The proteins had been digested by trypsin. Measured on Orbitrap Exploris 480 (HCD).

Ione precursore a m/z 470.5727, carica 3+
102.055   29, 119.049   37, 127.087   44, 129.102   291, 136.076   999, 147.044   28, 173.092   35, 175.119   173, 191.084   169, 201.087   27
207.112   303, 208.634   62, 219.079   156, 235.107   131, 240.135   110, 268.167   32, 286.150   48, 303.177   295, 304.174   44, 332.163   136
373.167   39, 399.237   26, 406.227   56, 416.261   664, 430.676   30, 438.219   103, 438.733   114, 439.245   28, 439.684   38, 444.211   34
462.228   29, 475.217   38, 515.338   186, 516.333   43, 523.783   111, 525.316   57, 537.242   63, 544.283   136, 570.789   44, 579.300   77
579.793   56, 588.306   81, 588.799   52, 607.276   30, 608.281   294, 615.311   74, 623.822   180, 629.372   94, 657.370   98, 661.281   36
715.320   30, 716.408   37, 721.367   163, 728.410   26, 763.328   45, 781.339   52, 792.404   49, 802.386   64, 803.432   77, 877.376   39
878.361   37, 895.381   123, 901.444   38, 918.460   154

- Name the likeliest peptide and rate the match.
    YAEKDSSNVLQR [confident, 99%]

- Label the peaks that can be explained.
  Y immonium at 136.076 | y3 at 416.261 | a2 at 207.112 | y2 at 303.177 | y4 at 515.338 | y11^2+ at 623.822 | y1 at 175.119 | y8 at 918.460 | b2 at 235.107 | b8 at 895.381 | y9^2+ at 523.783 | y5 at 629.372 | y10^2+ at 588.306 | y7 at 803.432 | y10-H2O^2+ at 579.300 | y11-NH3^2+ at 615.311 | y3^2+ at 208.634 | y10-NH3^2+ at 579.793 | b7 at 781.339 | y2-NH3 at 286.150 | b7-H2O at 763.328 | b8-H2O at 877.376 | b4-NH3 at 475.217 | y8-NH3 at 901.444 | b8-NH3^2+ at 439.684 | b8-NH3 at 878.361 | y6 at 716.408 | internal AE-CO at 173.092 | internal AEKD at 444.211 | b5 at 607.276 | E immonium at 102.055 | internal AE at 201.087 | y3-NH3 at 399.237
Probable second peptide in the scan: M[+15.9949]AIANTM[+15.9949]R/2 at m/z 470.22, with b2 at 219.079 | b3 at 332.163 | y4 at 537.242 | y5 at 608.281 | y6 at 721.367 | y7 at 792.404